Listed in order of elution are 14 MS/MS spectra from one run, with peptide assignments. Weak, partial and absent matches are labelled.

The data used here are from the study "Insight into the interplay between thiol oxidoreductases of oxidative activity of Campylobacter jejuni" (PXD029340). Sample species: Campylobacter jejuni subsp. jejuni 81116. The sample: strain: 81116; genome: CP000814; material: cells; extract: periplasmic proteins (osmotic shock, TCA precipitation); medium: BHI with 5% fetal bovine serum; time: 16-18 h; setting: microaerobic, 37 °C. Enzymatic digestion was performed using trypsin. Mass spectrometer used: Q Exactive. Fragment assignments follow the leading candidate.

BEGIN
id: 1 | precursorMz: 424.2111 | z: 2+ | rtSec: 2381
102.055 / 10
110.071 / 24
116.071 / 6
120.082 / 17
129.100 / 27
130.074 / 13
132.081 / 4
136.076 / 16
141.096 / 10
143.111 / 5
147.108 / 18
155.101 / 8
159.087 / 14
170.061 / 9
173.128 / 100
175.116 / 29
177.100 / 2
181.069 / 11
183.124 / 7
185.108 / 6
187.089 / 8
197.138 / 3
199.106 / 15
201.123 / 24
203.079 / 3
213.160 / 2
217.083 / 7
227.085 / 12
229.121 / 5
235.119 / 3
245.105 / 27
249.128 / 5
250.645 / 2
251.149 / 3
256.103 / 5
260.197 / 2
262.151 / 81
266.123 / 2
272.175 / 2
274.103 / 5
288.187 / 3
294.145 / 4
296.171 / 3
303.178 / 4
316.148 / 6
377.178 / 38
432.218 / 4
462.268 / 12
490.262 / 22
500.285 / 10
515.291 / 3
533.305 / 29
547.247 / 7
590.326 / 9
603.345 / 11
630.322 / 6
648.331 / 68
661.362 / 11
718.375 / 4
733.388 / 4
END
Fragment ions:
y1 175.116
y2 262.151
y3 377.178
y4 490.262
y5 603.345
y6 718.375
a1 102.055
a2 217.083
internal IDS 316.148
Interpretation: EDLIDSR 0.99
Explained intensity: 26%; Backbone bonds with an ion: 6 of 6; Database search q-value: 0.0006; Measured neutral mass: 846.408 Da

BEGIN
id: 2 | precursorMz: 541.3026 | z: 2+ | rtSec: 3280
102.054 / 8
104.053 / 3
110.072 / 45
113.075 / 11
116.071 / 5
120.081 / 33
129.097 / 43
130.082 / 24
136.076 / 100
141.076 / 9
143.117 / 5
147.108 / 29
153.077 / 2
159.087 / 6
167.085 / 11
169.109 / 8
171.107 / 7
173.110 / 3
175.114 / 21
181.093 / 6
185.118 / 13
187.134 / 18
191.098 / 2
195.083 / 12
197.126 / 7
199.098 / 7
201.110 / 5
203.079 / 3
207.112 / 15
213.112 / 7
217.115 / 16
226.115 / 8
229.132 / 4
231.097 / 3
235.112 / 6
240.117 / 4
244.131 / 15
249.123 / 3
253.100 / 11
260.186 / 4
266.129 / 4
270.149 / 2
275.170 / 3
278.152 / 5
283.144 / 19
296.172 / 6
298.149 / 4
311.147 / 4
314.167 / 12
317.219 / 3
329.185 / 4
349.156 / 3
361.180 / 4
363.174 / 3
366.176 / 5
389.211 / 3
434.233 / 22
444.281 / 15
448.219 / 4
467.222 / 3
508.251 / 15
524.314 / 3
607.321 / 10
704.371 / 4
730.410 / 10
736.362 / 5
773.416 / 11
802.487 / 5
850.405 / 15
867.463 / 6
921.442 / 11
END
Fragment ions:
y3 275.170
y4 389.211
y7 730.410
y8 867.463
y8++ 434.233
b4 467.222
b2-H2O 197.126
imm H 110.072
Interpretation: TLHDIINGAK 0.90
Explained intensity: 13%; Backbone bonds with an ion: 5 of 9; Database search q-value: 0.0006; Taxon: Campylobacter jejuni; Measured neutral mass: 1080.591 Da

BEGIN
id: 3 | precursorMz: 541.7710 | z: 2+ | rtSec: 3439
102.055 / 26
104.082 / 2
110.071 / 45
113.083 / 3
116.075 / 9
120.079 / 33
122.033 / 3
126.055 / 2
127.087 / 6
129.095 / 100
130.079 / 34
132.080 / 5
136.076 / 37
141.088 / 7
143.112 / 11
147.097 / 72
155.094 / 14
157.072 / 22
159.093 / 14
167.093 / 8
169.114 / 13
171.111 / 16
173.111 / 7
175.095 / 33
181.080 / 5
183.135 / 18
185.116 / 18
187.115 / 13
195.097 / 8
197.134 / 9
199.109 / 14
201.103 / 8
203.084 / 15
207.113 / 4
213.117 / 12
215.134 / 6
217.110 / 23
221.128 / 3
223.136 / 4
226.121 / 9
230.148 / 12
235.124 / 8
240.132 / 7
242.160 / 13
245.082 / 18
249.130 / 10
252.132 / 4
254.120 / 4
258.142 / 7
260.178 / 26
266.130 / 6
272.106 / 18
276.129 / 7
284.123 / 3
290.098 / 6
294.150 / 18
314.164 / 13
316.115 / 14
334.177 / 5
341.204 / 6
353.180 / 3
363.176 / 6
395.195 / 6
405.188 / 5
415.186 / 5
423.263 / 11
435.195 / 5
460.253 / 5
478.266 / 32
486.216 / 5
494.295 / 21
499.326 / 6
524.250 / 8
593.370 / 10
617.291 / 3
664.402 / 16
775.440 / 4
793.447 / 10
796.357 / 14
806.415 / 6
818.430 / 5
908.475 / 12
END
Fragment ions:
y3 423.263
y4 494.295
y5 593.370
y6 664.402
y7 793.447
y8 908.475
b3 290.098
y7-H2O 775.440
imm E 102.055
imm Y 136.076
Interpretation: SSDEAVAYLK 0.90
Explained intensity: 14%; Backbone bonds with an ion: 6 of 9; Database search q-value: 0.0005; Taxon: Campylobacter jejuni; Measured neutral mass: 1081.527 Da

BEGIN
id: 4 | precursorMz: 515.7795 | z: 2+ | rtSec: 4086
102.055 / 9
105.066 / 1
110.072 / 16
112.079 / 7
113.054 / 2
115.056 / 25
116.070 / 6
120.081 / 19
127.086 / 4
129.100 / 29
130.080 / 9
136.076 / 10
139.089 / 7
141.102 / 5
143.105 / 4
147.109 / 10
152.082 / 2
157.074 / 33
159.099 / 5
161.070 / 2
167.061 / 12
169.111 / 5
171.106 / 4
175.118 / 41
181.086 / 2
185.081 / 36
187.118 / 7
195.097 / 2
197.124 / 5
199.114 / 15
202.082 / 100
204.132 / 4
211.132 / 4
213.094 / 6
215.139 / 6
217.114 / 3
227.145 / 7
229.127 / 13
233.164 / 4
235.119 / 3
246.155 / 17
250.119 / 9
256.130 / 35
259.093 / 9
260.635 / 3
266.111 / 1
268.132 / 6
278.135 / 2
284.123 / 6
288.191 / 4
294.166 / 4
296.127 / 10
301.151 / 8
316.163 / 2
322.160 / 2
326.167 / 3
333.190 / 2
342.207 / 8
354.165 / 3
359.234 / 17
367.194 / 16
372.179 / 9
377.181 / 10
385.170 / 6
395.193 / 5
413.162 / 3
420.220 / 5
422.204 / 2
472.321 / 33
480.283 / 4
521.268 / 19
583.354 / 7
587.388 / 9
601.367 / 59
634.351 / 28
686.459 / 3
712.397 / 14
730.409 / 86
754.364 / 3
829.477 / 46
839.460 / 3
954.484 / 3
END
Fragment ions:
y1 175.118
y2 246.155
y4 472.321
y5 601.367
y6 730.409
y7 829.477
b2 202.082
b3 301.151
y2-NH3 229.127
y5-H2O 583.354
y6-H2O 712.397
b3-NH3 284.123
b4-NH3 413.162
internal EE 259.093
imm E 102.055
Interpretation: SNVEELIAR 0.99
Explained intensity: 45%; Backbone bonds with an ion: 6 of 8; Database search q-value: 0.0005; Taxon: Campylobacter jejuni; Measured neutral mass: 1029.544 Da

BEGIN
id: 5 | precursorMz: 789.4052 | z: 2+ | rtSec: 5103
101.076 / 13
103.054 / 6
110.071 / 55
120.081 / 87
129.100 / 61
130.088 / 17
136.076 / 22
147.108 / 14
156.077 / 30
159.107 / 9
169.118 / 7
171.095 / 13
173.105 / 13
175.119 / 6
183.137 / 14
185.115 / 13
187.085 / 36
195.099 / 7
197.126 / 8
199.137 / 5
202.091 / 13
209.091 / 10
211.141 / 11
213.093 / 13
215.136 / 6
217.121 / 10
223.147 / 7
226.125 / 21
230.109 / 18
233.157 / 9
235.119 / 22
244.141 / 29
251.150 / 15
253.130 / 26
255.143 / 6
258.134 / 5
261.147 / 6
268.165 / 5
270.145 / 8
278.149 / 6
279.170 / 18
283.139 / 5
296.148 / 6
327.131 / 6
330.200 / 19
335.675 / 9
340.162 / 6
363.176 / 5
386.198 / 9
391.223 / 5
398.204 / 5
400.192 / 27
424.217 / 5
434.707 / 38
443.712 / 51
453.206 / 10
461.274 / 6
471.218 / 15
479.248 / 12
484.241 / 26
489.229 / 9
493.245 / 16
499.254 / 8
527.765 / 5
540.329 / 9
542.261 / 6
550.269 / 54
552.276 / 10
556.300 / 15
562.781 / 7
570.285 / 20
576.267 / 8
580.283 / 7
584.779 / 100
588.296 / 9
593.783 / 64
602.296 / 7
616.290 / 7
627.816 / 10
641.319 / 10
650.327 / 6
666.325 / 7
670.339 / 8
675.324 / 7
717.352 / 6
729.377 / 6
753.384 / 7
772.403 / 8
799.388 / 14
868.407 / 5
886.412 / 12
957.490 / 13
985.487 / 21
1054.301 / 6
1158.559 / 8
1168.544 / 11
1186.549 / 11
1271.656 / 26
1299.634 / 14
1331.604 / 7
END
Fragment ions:
y2 279.170
y10++ 580.283
b4 556.300
b5 670.339
b6 799.388
b6++ 400.192
b7 886.412
b7++ 443.712
b8 985.487
b8++ 493.245
b9++ 550.269
b10 1186.549
b10++ 593.783
b11 1299.634
b11++ 650.327
y4-H2O 461.274
b7-H2O 868.407
b7-H2O++ 434.707
b8-H2O++ 484.241
b10-H2O 1168.544
b10-H2O++ 584.779
b11-H2O++ 641.319
a8 957.490
a10 1158.559
a11 1271.656
imm H 110.071
imm F 120.081
imm Y 136.076
Interpretation: RVYHNESVNSLFI 0.99
Explained intensity: 48%; Backbone bonds with an ion: 9 of 12; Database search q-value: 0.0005; Taxon: Campylobacter jejuni; Measured neutral mass: 1576.796 Da

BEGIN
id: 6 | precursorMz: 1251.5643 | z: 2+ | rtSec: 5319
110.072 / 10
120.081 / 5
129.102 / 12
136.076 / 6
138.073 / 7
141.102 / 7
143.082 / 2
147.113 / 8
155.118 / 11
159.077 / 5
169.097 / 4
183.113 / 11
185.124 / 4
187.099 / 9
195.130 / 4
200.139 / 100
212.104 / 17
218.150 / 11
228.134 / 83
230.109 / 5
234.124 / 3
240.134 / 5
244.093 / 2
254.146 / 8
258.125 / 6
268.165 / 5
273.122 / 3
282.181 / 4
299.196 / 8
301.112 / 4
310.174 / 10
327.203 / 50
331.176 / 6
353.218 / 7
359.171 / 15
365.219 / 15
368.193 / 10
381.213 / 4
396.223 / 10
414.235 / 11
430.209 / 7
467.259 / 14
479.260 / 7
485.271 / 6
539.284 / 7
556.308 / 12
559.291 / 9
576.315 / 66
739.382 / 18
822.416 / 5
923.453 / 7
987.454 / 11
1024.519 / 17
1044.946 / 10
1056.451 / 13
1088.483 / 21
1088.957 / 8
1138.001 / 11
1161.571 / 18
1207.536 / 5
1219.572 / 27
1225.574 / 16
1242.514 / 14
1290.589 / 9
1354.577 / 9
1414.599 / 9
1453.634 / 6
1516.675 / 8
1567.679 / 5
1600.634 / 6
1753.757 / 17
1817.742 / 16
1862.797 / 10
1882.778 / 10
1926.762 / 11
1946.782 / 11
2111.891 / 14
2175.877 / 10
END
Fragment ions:
y1 147.113
y2 218.150
y3 365.219
y4 479.260
y5 576.315
y6 739.382
y8 987.454
y10 1225.574
y18++ 1044.946
y19++ 1088.483
y20++ 1138.001
b2 228.134
b3 327.203
b4 414.235
b5 485.271
b6 556.308
y1-H2O 129.102
y5-NH3 559.291
y7-CH4SO 822.416
y10-CH4SO 1161.571
b3-NH3 310.174
b4-H2O 396.223
b5-H2O 467.259
b6-NH3 539.284
a2 200.139
precursor-CH4SO++ 1219.572
internal AA 143.082
internal SA 159.077
internal PN 212.104
internal EN 244.093
internal GEN 301.112
internal PNF 359.171
internal PNFA 430.209
imm H 110.072
imm F 120.081
imm Y 136.076
Interpretation: NLVSAAEGENYEHTTM(+15.99)YPNFAK 0.99
Explained intensity: 65%; Backbone bonds with an ion: 13 of 21; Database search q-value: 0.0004; Measured neutral mass: 2501.114 Da

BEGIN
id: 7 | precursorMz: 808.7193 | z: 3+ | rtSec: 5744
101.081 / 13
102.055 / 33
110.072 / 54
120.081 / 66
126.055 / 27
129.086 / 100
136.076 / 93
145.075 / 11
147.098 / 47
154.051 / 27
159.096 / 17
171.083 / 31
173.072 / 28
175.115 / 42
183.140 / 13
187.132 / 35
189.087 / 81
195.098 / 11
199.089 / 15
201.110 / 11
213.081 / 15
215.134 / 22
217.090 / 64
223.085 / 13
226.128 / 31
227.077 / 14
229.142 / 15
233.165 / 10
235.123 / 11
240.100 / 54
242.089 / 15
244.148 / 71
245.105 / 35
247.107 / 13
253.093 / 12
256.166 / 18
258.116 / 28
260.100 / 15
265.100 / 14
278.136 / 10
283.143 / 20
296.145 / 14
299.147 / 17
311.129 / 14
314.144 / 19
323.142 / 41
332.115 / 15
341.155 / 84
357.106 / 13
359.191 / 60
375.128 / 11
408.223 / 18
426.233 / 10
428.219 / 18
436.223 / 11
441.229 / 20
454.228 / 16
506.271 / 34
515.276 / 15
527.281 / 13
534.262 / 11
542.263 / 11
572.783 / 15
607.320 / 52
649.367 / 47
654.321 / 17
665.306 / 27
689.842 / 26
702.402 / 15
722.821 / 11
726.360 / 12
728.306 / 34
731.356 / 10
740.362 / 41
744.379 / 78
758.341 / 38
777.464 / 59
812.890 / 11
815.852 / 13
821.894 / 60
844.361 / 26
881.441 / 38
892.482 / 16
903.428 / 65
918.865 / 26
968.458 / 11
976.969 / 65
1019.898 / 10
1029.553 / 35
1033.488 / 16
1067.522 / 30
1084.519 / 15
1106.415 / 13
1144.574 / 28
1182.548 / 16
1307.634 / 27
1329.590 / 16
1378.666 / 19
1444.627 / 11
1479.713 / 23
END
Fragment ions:
y5 649.367
y6 777.464
y7 892.482
y8 1029.553
y8++ 515.276
y9 1144.574
y9++ 572.783
y10 1307.634
y10++ 654.321
y11 1378.666
y11++ 689.842
y12 1479.713
y12++ 740.362
y13++ 821.894
y14++ 903.428
y15++ 976.969
y16++ 1033.488
y8-H2O++ 506.271
y12-H2O++ 731.356
y13-H2O++ 812.890
y15-NH3++ 968.458
b2-H2O 240.100
b4-H2O 454.228
b13-NH3++ 815.852
a1 102.055
imm H 110.072
imm F 120.081
imm Y 136.076
Interpretation: EQTLFYYTAYDHDKPTLYR 0.99
Explained intensity: 35%; Backbone bonds with an ion: 12 of 18; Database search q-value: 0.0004; Taxon: Campylobacter jejuni; Measured neutral mass: 2423.136 Da

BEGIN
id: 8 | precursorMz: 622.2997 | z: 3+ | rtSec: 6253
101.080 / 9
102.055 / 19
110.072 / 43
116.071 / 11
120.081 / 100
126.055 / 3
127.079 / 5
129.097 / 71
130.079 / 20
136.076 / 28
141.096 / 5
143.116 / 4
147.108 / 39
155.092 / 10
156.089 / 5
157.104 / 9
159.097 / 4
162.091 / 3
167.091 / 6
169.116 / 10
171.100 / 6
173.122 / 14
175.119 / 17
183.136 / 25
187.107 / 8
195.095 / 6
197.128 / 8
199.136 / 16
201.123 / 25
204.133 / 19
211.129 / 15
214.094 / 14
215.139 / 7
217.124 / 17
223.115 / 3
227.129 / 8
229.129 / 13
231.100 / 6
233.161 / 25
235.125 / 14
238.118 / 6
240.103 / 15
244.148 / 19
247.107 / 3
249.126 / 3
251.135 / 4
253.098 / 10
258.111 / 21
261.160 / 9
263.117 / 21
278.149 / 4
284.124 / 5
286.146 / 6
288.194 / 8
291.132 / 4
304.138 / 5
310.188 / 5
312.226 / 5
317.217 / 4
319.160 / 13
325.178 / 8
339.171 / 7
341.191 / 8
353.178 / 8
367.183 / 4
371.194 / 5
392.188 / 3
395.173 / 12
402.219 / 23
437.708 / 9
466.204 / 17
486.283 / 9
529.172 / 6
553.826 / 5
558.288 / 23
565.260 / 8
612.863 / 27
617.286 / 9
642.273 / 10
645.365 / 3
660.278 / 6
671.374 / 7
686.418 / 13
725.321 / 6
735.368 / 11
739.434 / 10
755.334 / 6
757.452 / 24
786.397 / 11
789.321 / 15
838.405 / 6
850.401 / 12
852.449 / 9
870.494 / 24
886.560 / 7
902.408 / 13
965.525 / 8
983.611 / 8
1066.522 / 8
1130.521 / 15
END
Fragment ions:
y2 204.133
y3 319.160
y4 466.204
y5 565.260
y7 735.368
y8 850.401
b2 261.160
b5 660.278
b6 789.321
b6++ 395.173
b7 902.408
b9 1130.521
y2-NH3 187.107
y6-CH4SO 558.288
y7-CH4SO 671.374
y8-CH4SO 786.397
b5-H2O 642.273
b6-CH4SO 725.321
b7-CH4SO 838.405
b9-CH4SO 1066.522
a2 233.161
internal M(+15.99)DHE 529.172
imm E 102.055
imm H 110.072
imm F 120.081
Interpretation: FLM(+15.99)DHELLDIGVM(+15.99)DGK 0.99
Explained intensity: 33%; Backbone bonds with an ion: 10 of 15; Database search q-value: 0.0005; Measured neutral mass: 1863.877 Da

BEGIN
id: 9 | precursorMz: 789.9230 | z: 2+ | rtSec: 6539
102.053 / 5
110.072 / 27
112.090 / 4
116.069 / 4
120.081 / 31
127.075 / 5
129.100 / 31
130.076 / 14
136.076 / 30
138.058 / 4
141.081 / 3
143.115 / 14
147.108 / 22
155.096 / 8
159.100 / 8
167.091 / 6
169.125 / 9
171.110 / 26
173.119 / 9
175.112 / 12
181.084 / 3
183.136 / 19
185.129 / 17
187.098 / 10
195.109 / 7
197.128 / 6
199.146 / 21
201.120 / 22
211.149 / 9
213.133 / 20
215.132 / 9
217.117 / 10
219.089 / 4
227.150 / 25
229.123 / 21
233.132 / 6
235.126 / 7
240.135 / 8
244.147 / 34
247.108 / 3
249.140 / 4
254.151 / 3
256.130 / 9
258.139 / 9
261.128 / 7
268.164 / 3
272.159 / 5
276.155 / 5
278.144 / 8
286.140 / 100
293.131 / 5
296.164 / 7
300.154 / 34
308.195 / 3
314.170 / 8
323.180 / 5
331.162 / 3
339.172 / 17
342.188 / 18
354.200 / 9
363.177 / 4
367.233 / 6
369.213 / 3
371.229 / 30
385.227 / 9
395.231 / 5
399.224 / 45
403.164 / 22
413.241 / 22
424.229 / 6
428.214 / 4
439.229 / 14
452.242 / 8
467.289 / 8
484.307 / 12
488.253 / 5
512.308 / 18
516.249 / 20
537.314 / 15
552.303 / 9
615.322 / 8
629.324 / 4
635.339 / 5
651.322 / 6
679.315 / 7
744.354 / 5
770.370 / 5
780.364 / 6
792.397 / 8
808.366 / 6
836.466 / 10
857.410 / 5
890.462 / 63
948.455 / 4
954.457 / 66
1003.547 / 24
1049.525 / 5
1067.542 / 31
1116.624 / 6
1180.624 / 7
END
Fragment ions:
y2 276.155
y4 552.303
y6 770.370
y7 857.410
y8 954.457
y9 1067.542
y10 1180.624
b2 171.110
b3 286.140
b4 399.224
b5 512.308
y5-CH4SO 635.339
y8-CH4SO 890.462
y9-CH4SO 1003.547
y9-H2O 1049.525
y10-CH4SO 1116.624
a4 371.229
internal PSA 256.130
internal ADL 300.154
internal LPSA 369.213
internal PSAM(+15.99) 403.164
internal ADLI 413.241
internal PSAM(+15.99)I 516.249
internal PSAM(+15.99)IY 679.315
imm Y 136.076
Interpretation: VADLILPSAM(+15.99)IYEK 0.99
Explained intensity: 45%; Backbone bonds with an ion: 9 of 13; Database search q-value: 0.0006; Taxon: Campylobacter jejuni; Measured neutral mass: 1577.831 Da

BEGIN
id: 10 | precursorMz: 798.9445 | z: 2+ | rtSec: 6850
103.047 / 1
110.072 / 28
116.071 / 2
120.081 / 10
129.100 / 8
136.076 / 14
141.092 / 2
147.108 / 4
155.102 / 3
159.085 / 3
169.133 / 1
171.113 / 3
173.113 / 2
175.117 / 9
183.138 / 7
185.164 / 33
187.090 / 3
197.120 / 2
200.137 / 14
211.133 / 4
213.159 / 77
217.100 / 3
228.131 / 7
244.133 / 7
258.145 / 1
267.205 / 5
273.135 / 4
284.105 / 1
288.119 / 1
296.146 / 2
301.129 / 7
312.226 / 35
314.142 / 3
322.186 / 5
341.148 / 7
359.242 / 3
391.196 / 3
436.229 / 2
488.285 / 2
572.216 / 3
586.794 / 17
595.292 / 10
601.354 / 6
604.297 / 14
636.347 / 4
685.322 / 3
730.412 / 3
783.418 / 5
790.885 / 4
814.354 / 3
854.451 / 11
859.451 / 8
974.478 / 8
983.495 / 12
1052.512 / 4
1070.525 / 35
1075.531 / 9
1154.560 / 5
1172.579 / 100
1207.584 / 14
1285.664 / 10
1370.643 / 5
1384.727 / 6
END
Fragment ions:
y1 175.117
y3 359.242
y4 488.285
y6 730.412
y7 859.451
y8 974.478
y9 1075.531
y10 1172.579
y10++ 586.794
y11 1285.664
y12 1384.727
b2 213.159
b3 312.226
y10-H2O 1154.560
a2 185.164
internal PTDEE 572.216
Interpretation: VLVIPTDEELEIAR 0.99
Explained intensity: 52%; Backbone bonds with an ion: 10 of 13; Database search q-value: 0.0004; Taxon: Campylobacter jejuni; Measured neutral mass: 1595.874 Da
Likely co-fragmented peptide: NLYHSEAFSINFR (2+, m/z 799.39): y2 322.186, b3 391.196, y3 436.229, y5 636.347, y6 783.418, y7 854.451, y8 983.495, y9 1070.525, y10 1207.584, y11 1370.643

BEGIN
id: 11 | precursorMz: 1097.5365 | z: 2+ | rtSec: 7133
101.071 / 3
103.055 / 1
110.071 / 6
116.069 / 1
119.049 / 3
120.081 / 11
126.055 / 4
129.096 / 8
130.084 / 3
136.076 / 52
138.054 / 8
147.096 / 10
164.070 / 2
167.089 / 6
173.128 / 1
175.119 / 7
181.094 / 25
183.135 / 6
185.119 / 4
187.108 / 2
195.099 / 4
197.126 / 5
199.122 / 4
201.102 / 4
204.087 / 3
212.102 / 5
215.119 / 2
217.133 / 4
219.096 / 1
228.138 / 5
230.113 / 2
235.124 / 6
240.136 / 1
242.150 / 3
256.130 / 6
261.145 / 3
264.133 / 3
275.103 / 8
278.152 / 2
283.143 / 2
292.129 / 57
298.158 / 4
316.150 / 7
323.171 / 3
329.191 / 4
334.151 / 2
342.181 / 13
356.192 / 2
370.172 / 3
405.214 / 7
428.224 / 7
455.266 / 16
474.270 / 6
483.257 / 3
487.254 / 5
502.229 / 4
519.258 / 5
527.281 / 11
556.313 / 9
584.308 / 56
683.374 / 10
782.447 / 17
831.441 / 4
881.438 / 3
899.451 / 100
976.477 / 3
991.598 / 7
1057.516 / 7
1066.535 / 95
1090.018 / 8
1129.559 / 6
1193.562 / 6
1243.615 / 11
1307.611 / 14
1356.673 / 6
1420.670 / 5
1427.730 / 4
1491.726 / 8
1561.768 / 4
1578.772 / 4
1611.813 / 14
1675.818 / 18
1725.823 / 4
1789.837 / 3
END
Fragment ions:
y7 831.441
y10 1193.562
y11 1307.611
y13 1491.726
y14 1578.772
y15 1675.818
y16 1789.837
b2 292.129
b3 405.214
b4 519.258
y11-CH4SO 1243.615
y13-CH4SO 1427.730
y14-NH3 1561.768
y15-CH4SO 1611.813
b2-NH3 275.103
b4-NH3 502.229
a2 264.133
internal PSA 256.130
internal QIN 356.192
internal NPSA 370.172
internal PSAIN 483.257
imm Q 101.071
imm Y 136.076
Interpretation: YQINPSAINSM(+15.99)QDLEDLVK 0.90
Explained intensity: 30%; Backbone bonds with an ion: 8 of 18; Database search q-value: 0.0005; Measured neutral mass: 2193.058 Da

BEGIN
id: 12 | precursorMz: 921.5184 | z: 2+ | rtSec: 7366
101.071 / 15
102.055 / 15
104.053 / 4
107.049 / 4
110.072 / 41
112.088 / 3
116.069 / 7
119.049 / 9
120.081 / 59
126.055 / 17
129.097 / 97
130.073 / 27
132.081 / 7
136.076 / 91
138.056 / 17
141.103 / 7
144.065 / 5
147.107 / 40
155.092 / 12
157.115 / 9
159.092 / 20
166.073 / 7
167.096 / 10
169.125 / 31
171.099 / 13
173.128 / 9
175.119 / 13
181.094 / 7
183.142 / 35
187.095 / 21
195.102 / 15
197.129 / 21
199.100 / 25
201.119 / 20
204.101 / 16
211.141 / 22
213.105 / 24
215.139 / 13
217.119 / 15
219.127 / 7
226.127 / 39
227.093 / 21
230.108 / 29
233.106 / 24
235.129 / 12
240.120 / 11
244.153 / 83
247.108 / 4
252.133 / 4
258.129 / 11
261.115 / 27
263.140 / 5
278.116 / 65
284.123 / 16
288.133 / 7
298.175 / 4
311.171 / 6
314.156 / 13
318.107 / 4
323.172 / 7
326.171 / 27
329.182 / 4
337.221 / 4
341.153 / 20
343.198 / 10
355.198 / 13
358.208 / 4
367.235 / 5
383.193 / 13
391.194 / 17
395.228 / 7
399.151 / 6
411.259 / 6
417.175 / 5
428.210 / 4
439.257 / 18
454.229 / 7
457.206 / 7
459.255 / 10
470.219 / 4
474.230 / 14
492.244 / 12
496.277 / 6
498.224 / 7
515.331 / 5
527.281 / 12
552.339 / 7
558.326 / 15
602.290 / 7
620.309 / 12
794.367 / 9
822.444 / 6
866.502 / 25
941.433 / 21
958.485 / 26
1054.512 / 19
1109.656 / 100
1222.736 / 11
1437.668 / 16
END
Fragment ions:
y5 558.326
y10 1109.656
y11 1222.736
b2 278.116
b3 391.194
b4 492.244
b5 620.309
y3-H2O 355.198
b4-H2O 474.230
b5-H2O 602.290
internal NLT-H2O 311.171
internal PVE 326.171
internal NLT 329.182
internal LTQ 343.198
internal IPVE 439.257
internal PVEIL 552.339
imm Q 101.071
imm E 102.055
imm Y 136.076
Interpretation: YNLTQIPVEILGKEPK 0.90
Explained intensity: 26%; Backbone bonds with an ion: 6 of 15; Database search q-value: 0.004; Measured neutral mass: 1841.022 Da

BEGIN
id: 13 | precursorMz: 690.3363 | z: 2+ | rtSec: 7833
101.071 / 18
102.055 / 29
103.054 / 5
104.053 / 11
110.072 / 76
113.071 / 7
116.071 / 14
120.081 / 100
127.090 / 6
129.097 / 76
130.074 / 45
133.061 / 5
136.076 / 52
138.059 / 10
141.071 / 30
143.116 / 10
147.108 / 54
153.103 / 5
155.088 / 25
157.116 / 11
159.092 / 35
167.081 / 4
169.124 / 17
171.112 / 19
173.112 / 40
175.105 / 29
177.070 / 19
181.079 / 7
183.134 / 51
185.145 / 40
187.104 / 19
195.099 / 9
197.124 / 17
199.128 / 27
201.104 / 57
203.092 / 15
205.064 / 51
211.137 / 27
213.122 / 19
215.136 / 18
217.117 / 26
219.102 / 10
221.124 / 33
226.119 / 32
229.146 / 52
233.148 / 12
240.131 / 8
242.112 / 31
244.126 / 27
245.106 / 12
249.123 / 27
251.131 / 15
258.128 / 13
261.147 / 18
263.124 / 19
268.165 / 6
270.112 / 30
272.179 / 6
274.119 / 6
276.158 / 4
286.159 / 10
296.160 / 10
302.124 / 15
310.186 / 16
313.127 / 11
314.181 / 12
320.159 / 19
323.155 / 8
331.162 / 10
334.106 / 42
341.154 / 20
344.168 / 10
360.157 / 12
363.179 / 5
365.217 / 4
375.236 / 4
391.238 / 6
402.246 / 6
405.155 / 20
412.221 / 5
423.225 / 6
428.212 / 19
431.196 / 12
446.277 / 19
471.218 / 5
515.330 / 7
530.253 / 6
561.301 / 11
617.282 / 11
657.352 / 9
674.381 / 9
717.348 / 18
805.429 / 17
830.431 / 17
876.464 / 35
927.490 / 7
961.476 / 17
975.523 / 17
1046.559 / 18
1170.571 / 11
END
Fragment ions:
y3 446.277
y4 561.301
y5 674.381
y6 805.429
y7 876.464
y8 975.523
y9 1046.559
b2 205.064
b3 334.106
y5-NH3 657.352
a2 177.070
imm E 102.055
imm M 104.053
imm W 159.092
Interpretation: M(+15.99)GEAVAMLDWIK 0.90
Explained intensity: 16%; Backbone bonds with an ion: 8 of 11; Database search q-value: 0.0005; Measured neutral mass: 1378.658 Da
Likely co-fragmented peptide: TFAVMIGEDIQR (2+, m/z 690.35): b2 249.123, b3 320.159, y6 717.348, y7 830.431, y8 961.476

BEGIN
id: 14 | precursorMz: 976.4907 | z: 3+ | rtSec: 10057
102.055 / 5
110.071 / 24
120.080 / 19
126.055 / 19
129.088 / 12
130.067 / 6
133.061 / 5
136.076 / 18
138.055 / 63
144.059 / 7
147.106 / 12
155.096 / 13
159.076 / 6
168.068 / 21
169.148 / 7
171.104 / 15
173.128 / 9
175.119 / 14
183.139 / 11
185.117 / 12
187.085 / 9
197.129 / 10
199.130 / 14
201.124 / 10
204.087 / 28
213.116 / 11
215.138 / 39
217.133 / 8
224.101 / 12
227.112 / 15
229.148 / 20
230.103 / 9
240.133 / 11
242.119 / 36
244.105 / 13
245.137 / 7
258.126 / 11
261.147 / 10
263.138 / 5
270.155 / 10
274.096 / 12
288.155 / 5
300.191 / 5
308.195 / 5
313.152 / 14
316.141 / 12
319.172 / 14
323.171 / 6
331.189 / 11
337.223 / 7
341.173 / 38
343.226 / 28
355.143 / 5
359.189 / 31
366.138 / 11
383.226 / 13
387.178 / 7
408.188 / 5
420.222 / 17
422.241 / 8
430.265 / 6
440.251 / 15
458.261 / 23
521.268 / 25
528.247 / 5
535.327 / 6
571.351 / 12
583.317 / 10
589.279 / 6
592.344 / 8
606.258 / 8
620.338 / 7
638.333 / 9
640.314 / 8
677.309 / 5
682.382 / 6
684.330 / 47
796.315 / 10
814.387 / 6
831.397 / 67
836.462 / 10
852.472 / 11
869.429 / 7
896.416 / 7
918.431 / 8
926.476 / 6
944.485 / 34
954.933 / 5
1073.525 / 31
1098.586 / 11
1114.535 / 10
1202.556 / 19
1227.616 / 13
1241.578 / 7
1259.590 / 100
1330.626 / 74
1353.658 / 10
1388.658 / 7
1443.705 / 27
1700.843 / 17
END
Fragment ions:
y1 175.119
y3 319.172
y4 420.222
y5 521.268
y6 684.330
y7 831.397
y8 944.485
y9 1073.525
y10 1202.556
y11 1259.590
y12 1330.626
y13 1443.705
y16 1700.843
b2 159.076
b4 359.189
b5 458.261
b6 571.351
b11 1114.535
b12 1227.616
y8-H2O 926.476
y11-H2O 1241.578
b5-H2O 440.251
b7-H2O 682.382
b14-H2O 1353.658
a5 430.265
internal TV-CO 173.128
internal TV 201.124
internal STV 288.155
internal TVV 300.191
imm E 102.055
imm F 120.080
imm Y 136.076
Interpretation: ASTVVIEDQGNLGSLLAGEEIFYTTGSR 0.50 / ASTVVIEDQGNIGSLLAGEEIFYTTGSR 0.50
I/L variants: identical fragment masses.
Measured neutral mass: 2926.450 Da